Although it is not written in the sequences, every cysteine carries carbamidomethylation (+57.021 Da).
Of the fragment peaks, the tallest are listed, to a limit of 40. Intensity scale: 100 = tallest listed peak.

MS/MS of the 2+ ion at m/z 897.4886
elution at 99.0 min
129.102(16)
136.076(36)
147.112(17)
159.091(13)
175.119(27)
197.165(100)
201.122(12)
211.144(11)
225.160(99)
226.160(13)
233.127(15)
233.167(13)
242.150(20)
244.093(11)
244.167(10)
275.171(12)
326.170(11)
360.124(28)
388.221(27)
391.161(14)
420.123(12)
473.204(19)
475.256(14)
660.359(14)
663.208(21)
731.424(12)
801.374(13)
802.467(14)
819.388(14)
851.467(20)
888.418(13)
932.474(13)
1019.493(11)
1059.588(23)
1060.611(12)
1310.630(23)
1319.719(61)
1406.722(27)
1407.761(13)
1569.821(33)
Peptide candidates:
* [Delta:H(2)C(2)]-VVYSPYGSLATEILQK, 85%
Modified residues: an acetaldehyde adduct on the N-terminus; Monoisotopic mass: 1792.9611 Da; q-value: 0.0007; Measured neutral mass: 1792.963 Da; Stretches of unproven order: V1-V2, P5-L9, T11-I13
Ion assignments: y1-H2O 129.10 | immonium Y 136.08 | y1 147.11 | a2 197.17 | int(SL) 201.12 | b2 225.16 | int(LQ) 242.15 | y2 275.17 | b3 388.22 | b4 475.26 | y12++ 660.36 | y6 731.42 | y7 802.47 | y12 1319.72 | b13 1406.72 | y14 1569.82

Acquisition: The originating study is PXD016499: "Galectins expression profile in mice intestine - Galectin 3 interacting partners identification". Sample organism: Mus musculus. Sample conditions: strain: C57BL/6; material: jejunum enterocytes. Digested with trypsin. Fragmented by HCD.